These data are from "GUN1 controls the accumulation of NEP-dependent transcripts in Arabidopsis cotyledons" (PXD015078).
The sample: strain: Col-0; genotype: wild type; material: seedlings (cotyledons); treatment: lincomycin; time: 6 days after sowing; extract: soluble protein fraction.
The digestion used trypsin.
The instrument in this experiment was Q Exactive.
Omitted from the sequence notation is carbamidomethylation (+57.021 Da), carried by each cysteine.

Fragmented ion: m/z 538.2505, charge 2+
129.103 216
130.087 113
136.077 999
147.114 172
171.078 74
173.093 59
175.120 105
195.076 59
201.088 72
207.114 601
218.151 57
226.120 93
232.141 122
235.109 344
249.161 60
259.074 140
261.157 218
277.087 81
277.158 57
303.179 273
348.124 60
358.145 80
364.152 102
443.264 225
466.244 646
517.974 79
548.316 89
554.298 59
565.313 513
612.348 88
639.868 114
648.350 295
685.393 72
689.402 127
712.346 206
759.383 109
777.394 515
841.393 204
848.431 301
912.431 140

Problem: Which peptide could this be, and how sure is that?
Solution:
1. YAEM[+15.9949]VYAGR - high, 99%

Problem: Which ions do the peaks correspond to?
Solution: 136.077 is imm(Y); 466.244 is y4+; 207.114 is a2+; 777.394 is y7-CH4SO+; 565.313 is y5+; 235.109 is b2+; 848.431 is y8-CH4SO+; 648.350 is y6-CH4SO+; 303.179 is y3+; 712.346 is y6+; 841.393 is y7+; 912.431 is y8+; 259.074 is internal EM[+15.9949]-H2O; 232.141 is y2+; 175.120 is y1+; 364.152 is b3+; 277.087 is internal EM[+15.9949]; 201.088 is internal AE; 348.124 is internal AEM[+15.9949]; 173.093 is internal AE-CO

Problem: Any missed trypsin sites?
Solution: None were missed.